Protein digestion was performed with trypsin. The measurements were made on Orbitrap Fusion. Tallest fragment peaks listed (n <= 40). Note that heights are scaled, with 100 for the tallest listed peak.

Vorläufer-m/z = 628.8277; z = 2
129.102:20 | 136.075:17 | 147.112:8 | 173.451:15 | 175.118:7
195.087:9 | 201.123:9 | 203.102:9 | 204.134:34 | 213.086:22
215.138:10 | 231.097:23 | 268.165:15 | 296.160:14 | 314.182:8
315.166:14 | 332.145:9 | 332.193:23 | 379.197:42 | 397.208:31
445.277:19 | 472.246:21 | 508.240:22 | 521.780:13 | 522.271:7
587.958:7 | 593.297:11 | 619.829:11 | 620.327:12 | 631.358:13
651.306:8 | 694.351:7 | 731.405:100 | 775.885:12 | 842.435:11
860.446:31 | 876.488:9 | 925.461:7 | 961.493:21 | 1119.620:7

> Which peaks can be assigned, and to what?
y1 +K at 147.11 | y2 +G at 204.13 | y3 +Q at 332.19 | y4 +I at 445.28 | y7 +TGQ at 731.41 | y8 +E at 860.45 | y9 +T at 961.49 | b3 +(pyro)-QAI at 296.16 | b4 +T at 397.21 | b9 at 925.46 | y1-H2O at 129.10 | y3-H2O at 314.18 | y3-NH3 at 315.17 | y8-H2O at 842.44 | y9-H2O 2+ at 472.25 | b4-H2O at 379.20 | b5-H2O at 508.24 | a3 at 268.17 | TE-CO internal at 203.10 | TE-H2O internal at 213.09 | IT internal at 215.14 | TE internal at 231.10 | TET internal at 332.15

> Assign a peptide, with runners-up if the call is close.
* (pyro)-QAITETGQIQGK (confidence 0.99)

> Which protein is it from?
L-2-amino-thiazoline-4-carboxylic acid hydrolase (WMQ36_16800, A0ABV1DA39, Enterocloster hominis), residues 50 to 61.

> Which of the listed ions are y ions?
y1, y2, y3, y4, y7, y8 and y9.

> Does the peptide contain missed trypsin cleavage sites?
No missed sites.

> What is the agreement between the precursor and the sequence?
Compared with the calculated m/z (628.8277), the error amounts to 0.0 ppm.